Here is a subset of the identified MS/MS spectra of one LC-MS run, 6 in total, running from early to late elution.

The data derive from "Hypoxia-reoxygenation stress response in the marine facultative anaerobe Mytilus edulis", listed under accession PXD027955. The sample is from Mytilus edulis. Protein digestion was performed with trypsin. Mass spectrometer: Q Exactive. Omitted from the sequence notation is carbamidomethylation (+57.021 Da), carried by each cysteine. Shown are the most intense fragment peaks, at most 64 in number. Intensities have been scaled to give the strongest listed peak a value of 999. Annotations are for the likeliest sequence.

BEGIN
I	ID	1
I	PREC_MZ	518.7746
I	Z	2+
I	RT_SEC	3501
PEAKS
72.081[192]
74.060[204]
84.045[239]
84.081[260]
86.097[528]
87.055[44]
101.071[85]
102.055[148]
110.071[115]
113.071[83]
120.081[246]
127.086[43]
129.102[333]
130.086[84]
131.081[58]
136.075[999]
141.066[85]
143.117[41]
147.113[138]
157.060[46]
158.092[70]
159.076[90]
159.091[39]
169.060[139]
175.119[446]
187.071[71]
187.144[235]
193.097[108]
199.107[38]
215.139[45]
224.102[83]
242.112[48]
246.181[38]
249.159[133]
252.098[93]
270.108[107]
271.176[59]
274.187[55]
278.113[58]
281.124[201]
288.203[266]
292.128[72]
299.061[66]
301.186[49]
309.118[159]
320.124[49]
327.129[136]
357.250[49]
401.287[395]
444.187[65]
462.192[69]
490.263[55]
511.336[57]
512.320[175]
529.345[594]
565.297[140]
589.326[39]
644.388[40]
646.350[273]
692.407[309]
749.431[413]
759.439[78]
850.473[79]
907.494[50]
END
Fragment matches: y1 = 175.12, y2 = 288.20, y3 = 401.29, y4 = 529.35, y5 = 692.41, y6 = 749.43, y7 = 850.47, y8 = 907.49, b2 = 187.07, y1-NH3 = 158.09, y2-NH3 = 271.18, y4-H2O = 511.34, y4-NH3 = 512.32, b2-H2O = 169.06, b3-H2O = 270.11, b4-H2O = 327.13, a1 = 102.06, a2 = 159.08, YQ internal = 292.13, immonium T = 74.06, immonium E-H2O = 84.05, immonium L/I = 86.10, immonium Q = 101.07, immonium Y = 136.08
What it could be:
1) EGTGYQLIR - 0.99
Bond coverage: 8 of 8
Protein: SCP2 (MEDL_53388, A0A8S3UEM4)
Protein positions: 143-151
Organism: Mytilus edulis
Stretches of unproven order: none

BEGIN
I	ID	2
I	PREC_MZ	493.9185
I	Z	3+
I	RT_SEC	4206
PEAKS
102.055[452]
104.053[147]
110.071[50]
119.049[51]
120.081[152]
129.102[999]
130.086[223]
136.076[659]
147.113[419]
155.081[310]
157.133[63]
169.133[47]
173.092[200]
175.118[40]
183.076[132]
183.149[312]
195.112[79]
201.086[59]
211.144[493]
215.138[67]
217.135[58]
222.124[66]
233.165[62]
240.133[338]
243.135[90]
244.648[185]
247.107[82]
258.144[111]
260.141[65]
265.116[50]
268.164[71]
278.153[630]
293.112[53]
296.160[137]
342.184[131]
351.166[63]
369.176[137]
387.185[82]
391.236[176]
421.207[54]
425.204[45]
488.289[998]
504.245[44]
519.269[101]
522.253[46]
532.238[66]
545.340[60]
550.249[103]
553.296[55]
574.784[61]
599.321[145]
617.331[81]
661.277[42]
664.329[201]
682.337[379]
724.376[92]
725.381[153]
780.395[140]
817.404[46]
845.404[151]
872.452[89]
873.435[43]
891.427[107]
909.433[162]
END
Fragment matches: y1 = 147.11, y2 = 278.15, y3 = 391.24, y4 = 488.29, y4++ = 244.65, y5 = 617.33, y6 = 780.40, y7 = 909.43, y8++ = 519.27, b2 = 201.09, y1-H2O = 129.10, y1-NH3 = 130.09, y2-H2O = 260.14, y5-H2O = 599.32, y7-H2O = 891.43, y9-H2O++ = 574.78, b2-H2O = 183.08, b3-H2O = 296.16, b4-H2O = 425.20, b5-H2O = 553.30, b6-H2O = 682.34, b7-H2O = 845.40, a1 = 102.06, a2 = 173.09, PL-CO internal = 183.15, PL internal = 211.14, LE-CO internal = 215.14, EK-H2O internal = 240.13, LE internal = 243.14, EK internal = 258.14, EY-CO internal = 265.12, EY internal = 293.11, PLM internal = 342.18, EKE-H2O internal = 369.18, EKE internal = 387.19, KEY internal = 421.21, EKEY internal = 550.25, immonium M = 104.05, immonium Y = 136.08
What it could be:
1) EALEKEYEPLMK - 0.99
Bond coverage: 9 of 11
Protein: HSP90B (MEDL_30224, A0A8S3SEB5)
Protein positions: 272-283
Organism: Mytilus edulis
Stretches of unproven order: E1-A2, L3-E4

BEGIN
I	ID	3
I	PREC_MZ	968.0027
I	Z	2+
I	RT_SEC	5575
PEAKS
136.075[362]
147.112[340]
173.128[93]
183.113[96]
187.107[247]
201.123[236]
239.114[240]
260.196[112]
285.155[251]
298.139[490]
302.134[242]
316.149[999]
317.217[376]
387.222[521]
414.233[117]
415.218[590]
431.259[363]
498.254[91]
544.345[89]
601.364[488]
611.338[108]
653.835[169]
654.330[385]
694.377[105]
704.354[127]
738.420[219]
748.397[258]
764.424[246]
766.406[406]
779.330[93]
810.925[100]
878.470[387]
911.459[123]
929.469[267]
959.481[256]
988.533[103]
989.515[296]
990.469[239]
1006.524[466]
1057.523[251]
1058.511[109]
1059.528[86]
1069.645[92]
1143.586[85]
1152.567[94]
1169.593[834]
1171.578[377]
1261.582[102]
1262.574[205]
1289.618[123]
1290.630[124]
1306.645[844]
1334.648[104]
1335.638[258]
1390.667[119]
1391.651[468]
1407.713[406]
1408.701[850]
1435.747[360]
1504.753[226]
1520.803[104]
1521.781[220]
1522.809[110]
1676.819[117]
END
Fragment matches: y1 = 147.11, y2 = 260.20, y3 = 317.22, y4 = 431.26, y5 = 544.35, y6 = 601.36, y7 = 764.42, y8 = 878.47, y9 = 1006.52, y10 = 1169.59, y11 = 1306.65, y11++ = 653.84, y12 = 1407.71, y12++ = 704.35, y13 = 1520.80, y16++ = 911.46, b2 = 201.12, b3 = 316.15, b4 = 415.22, b7 = 766.41, b8 = 929.47, b9 = 1057.52, b10 = 1171.58, b11 = 1334.65, b12 = 1391.65, b13 = 1504.75, y4-NH3 = 414.23, y9-NH3 = 989.52, y10-NH3 = 1152.57, y11-NH3 = 1289.62, y12-NH3 = 1390.67, b2-H2O = 183.11, b3-H2O = 298.14, b6-H2O = 611.34, b7-H2O = 748.40, a2 = 173.13, a4 = 387.22, prec-NH3++ = 959.48, TH internal = 239.11, GLN internal = 285.16, SDV internal = 302.13, immonium Y = 136.08, y11-NH3 isotope = 1290.63
What it could be:
1) LSDVLTHYQNYGLNGLK - 0.99
Bond coverage: 16 of 16
Stretches of unproven order: none

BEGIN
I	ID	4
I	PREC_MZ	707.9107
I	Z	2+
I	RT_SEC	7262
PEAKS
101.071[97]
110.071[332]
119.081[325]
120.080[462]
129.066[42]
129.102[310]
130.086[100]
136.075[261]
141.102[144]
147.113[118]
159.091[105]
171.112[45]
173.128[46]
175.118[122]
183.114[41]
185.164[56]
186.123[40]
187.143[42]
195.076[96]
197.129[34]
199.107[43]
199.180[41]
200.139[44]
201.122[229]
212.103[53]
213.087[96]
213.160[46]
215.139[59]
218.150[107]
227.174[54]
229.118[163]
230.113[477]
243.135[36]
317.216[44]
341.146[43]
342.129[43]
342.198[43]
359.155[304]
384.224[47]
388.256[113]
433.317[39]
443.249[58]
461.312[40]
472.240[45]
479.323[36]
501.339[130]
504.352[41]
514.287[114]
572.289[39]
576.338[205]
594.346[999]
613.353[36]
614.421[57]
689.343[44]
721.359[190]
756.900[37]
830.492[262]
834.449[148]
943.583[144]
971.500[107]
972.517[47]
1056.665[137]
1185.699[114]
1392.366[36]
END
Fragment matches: y1 = 147.11, y2 = 218.15, y3 = 317.22, y4 = 388.26, y5 = 501.34, y6 = 614.42, y8 = 830.49, y9 = 943.58, y10 = 1056.67, y11 = 1185.70, b2 = 230.11, b3 = 359.16, b4 = 472.24, y1-H2O = 129.10, y1-NH3 = 130.09, y2-H2O = 200.14, y2-NH3 = 201.12, b2-H2O = 212.10, b2-NH3 = 213.09, b3-H2O = 341.15, b3-NH3 = 342.13, LLTD internal = 443.25, immonium Q = 101.07
What it could be:
1) TQELLTDIIAVAK - 0.99
Bond coverage: 10 of 12
Stretches of unproven order: T1-Q2, T6-D7

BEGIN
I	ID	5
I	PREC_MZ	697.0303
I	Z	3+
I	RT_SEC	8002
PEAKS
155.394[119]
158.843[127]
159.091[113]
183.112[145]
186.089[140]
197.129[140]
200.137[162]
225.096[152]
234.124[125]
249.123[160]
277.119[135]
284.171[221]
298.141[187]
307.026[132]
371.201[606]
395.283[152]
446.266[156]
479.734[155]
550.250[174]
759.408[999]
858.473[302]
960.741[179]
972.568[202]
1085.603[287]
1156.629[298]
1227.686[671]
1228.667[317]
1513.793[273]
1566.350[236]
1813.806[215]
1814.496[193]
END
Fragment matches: y2 = 284.17, y3 = 371.20, y6 = 759.41, y7 = 858.47, y9 = 1085.60, y10 = 1156.63, y11 = 1227.69, b3-H2O = 298.14, SH internal = 225.10
What it could be:
1) VSENFEGVAANLVFQLSHK - 0.90
Bond coverage: 7 of 18
Protein: FGD5_6 (MEDL_29958, A0A8S3SDR0)
Protein positions: 1572-1590
Organism: Mytilus edulis
Stretches of unproven order: V1-V8, N11-L12, F14-L16, H18-K19

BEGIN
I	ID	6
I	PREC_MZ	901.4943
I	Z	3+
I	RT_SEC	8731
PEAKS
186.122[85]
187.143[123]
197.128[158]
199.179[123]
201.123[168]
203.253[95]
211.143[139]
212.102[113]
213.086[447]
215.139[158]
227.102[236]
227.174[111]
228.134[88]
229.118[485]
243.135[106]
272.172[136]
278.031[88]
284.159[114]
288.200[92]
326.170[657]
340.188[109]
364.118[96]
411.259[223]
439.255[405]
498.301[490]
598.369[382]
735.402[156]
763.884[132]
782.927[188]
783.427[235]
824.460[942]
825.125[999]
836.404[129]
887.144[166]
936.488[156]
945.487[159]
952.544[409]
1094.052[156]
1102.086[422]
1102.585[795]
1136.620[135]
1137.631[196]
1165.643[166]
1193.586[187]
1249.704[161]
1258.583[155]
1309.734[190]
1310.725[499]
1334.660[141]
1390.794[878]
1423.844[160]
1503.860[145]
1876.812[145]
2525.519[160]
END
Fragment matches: y5 = 598.37, y7 = 824.46, y8 = 952.54, y12 = 1390.79, y13 = 1503.86, b2 = 211.14, b3 = 326.17, b4 = 439.26, a4 = 411.26, LPE internal = 340.19
What it could be:
1) LPDIIDFDNGVLPELVKPEPNLVR - 0.90
Bond coverage: 8 of 23
Protein: Probable C-mannosyltransferase DPY19L3 (MEDL_66104, A0A8S3VHM1)
Protein positions: 724-747
Organism: Mytilus edulis
Stretches of unproven order: L1-P2, I5-V11, P13-V16, P18-E19, P20-R24